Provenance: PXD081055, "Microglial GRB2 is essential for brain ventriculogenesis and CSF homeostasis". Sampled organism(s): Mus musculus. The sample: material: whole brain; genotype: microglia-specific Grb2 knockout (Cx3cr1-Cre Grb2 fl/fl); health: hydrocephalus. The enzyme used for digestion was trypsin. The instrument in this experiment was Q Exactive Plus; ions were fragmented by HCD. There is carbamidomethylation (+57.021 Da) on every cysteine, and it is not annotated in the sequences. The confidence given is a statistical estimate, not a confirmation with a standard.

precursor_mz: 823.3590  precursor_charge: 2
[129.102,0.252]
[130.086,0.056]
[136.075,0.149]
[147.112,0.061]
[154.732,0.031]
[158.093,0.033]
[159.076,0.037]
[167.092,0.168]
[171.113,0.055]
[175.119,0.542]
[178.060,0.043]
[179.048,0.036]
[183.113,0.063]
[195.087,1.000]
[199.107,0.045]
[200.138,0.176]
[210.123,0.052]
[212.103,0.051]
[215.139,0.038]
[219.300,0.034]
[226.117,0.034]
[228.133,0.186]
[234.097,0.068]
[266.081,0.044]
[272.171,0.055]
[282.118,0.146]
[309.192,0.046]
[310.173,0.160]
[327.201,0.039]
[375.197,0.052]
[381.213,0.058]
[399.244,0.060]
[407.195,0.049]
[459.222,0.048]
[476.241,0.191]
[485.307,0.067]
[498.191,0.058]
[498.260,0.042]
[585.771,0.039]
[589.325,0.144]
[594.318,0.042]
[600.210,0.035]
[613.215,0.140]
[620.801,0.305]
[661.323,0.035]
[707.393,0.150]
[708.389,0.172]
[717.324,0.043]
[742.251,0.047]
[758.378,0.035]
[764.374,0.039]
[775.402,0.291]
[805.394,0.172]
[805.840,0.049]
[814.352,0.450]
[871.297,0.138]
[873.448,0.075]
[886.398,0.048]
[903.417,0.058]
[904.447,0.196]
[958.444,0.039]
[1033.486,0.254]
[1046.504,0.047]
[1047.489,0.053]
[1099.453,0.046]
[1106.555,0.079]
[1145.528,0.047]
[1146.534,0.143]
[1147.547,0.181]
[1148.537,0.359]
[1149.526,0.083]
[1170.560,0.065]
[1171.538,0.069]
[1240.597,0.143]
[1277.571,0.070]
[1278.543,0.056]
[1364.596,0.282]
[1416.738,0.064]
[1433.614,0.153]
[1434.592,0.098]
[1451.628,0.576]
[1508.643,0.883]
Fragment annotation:
  175.119 y1
  375.197 y3
  476.241 y4
  589.325 y5
  775.402 y6
  904.447 y7
  1033.486 y8
  1148.537 y9
  1277.571 y10
  1364.596 y11
  1451.628 y12
  1508.643 y13
  195.087 b2
  282.118 b3
  498.191 b5
  613.215 b6
  742.251 b7
  871.297 b8
  158.093 y1-NH3
  459.222 y4-NH3
  758.378 y6-NH3
  1433.614 y12-H2O
  1434.592 y12-NH3
  717.324 y12-H2O²⁺
  167.092 a2
  814.352 precursor-H2O²⁺
  215.139 int LT
Leading candidate: HGSSEDEEWLTAER (firm, 99%)
Chemical formula: C68H100N20O28 | Calculated monoisotopic mass: 1644.7016 Da | Error: +1.1 ppm | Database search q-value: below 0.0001 | From protein: Ubiquitin carboxyl-terminal hydrolase 9X (Usp9x, P70398) | Neutral mass: 1644.703 Da | Order not shown by the fragments: A12-E13